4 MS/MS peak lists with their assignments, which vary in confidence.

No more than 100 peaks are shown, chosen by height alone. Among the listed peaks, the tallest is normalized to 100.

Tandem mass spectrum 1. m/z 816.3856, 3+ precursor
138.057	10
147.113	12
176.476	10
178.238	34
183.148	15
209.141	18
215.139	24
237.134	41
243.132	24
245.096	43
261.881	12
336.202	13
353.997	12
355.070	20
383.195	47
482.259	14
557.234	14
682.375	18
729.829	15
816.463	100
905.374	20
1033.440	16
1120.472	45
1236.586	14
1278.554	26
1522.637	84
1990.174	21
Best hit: IEPIGDVSLPM(ox)ASSQEDNAAEEK picked at isotope +1
Confidence: fair
Alternatives: IEPIGDVSLP(ox)MASSQEDNAAEEK picked at isotope +1 (speculative)
Marked peaks under the best match:
147.113  y1
905.374  y8
1033.440  y9
1120.472  y10
1278.554  y12
1522.637  y14
243.132  b2
215.139  a2
245.096  PM(ox) internal
482.259  PIGDV internal

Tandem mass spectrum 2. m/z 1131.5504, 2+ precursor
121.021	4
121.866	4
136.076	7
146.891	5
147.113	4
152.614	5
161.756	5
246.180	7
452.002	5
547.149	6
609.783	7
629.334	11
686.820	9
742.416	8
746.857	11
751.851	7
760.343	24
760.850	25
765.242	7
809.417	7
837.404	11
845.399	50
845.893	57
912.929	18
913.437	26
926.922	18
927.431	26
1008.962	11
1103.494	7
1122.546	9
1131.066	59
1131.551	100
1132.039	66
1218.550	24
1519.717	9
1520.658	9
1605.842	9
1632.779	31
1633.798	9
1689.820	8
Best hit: REAGYFLHEDATELGYYVK picked at isotope +1
Confidence: good
Marked peaks:
147.113  y1
246.180  y2
629.334  y5
742.416  y6
1218.550  b10
609.783  b10^2
760.343  b13^2
1632.779  b14
1689.820  b15
845.399  b15^2
926.922  b16^2
1519.717  y13-H2O
686.820  b12-H2O^2
1122.546  precursor-NH3^2
136.076  Imm-Y
760.850  b13^2+i
927.431  b16^2+i

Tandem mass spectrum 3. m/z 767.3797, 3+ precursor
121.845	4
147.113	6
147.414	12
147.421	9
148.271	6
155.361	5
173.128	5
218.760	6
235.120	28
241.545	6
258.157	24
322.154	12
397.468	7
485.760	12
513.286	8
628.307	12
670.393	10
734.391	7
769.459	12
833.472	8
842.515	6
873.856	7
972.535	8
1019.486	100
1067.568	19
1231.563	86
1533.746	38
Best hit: RQIDDYLDPDPHVLLADM(ox)R picked at isotope +2
Confidence: good
Marked peaks:
322.154  y2
734.391  y6
833.472  y7
485.760  y8^2
1067.568  y9
513.286  b4
628.307  b5
1019.486  b8
1231.563  b10
258.157  y2-CH4SO
670.393  y6-CH4SO
769.459  y7-CH4SO
235.120  PH internal

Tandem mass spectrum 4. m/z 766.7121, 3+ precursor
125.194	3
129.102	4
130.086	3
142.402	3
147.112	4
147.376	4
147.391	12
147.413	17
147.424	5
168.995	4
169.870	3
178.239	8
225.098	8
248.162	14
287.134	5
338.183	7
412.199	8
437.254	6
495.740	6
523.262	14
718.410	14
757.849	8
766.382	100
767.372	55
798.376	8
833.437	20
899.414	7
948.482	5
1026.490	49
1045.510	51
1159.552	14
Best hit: HSLVESSTGQINPDN(deam)NKIDTK
Confidence: good
Alternatives: HSLVESSTGQINPDNN(deam)KIDTK (speculative)
Marked peaks under the best match:
147.112  y1
248.162  y2
718.410  y6
833.437  y7
1045.510  y9
523.262  y9^2
1159.552  y10
225.098  b2
338.183  b3
437.254  b4
1026.490  b10
129.102  y1-H2O
130.086  y1-NH3
412.199  b8-H2O^2
287.134  TGQ internal

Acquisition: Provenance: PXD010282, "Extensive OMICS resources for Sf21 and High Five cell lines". The study's record names Spodoptera frugiperda and Trichoplusia ni. Proteins were digested with trypsin. Multiply charged fragments may be listed at their singly charged m/z, since the data were charge-deconvoluted.